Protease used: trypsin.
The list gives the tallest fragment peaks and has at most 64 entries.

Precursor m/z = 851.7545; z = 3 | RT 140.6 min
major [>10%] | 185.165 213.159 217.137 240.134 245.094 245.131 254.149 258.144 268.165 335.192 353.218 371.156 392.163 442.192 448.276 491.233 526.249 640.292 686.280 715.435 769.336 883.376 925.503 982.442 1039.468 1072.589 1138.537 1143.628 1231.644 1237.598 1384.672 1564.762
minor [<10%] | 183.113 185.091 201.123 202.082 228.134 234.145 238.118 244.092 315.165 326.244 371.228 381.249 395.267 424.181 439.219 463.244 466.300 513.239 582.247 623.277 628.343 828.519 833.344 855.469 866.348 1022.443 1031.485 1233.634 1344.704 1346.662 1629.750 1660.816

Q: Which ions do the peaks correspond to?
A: 1039.47: y9; 1138.54: y10; 213.16: b2; 185.17: a2; 883.38: y7; 245.09: int(PM(+15.99)); 371.16: int(PSAD); 1237.60: y11; 640.29: y5; 392.16: int(PM(+15.99)F); 442.19: y7^2; 526.25: y4; 982.44: y8; 1564.76: y14-CH4SO; 258.14: y2-H2O; 769.34: y6; 491.23: int(PM(+15.99)FV); 1384.67: y12; 925.50: b10; 183.11: int(IS-H2O); 439.22: y3; 201.12: int(IS); 326.24: b3; 466.30: b5-H2O; 1022.44: y9-NH3; 244.09: int(NE); 866.35: y7-NH3; 202.08: int(NS); 395.27: b4-H2O; 185.09: int(PS)

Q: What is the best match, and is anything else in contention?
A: VIISAPSADAPM(+15.99)FVVGVNENSYEK (confident)

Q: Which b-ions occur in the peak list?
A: b2, b3 and b10.

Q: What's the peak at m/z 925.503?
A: The peak at m/z 925.503 belongs to b10, i.e. the first 10 residues (VIISAPSADA), charge 1+.